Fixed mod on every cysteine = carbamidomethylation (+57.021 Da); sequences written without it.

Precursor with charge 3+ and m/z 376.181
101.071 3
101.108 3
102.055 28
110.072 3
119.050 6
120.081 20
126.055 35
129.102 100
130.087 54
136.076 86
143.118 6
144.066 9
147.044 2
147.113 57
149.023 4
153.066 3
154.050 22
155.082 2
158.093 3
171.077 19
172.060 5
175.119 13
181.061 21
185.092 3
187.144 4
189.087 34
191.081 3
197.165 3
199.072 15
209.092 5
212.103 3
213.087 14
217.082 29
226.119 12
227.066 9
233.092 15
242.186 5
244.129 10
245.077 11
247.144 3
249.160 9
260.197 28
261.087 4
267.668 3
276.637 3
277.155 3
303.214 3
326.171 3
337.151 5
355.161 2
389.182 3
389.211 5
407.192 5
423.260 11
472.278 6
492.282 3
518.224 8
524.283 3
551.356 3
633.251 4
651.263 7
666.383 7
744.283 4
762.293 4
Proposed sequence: SEDEDKYLK (99%)
Elemental formula: C48H75N11O20
Cleavages seen: 6 of 8
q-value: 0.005
From protein: Secreted phosphoprotein 1 (SPP1, F7AYC1)
Location: 290-298
Species: Equus caballus
Marked peaks:
101.108 K immonium
102.055 E immonium
129.102 y1-H2O
130.087 y1-NH3
136.076 Y immonium
147.113 y1
189.087 a2
199.072 b2-H2O
217.082 b2
227.066 int. ED-H2O
242.186 y2-H2O
244.129 int. DK
245.077 int. ED
249.160 int. YL-CO
260.197 y2
267.668 y4-NH3(2+)
277.155 int. YL
389.211 y6-H2O(2+)
407.192 int. DKY
423.260 y3
551.356 y4
666.383 y5

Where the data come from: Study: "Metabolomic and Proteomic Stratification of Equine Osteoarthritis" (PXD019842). The sample derives from Equus caballus. Conditions of this sample: material: synovial fluid; extract: native (no depletion). Digestion enzyme: trypsin. Note that the instrument was Q Exactive.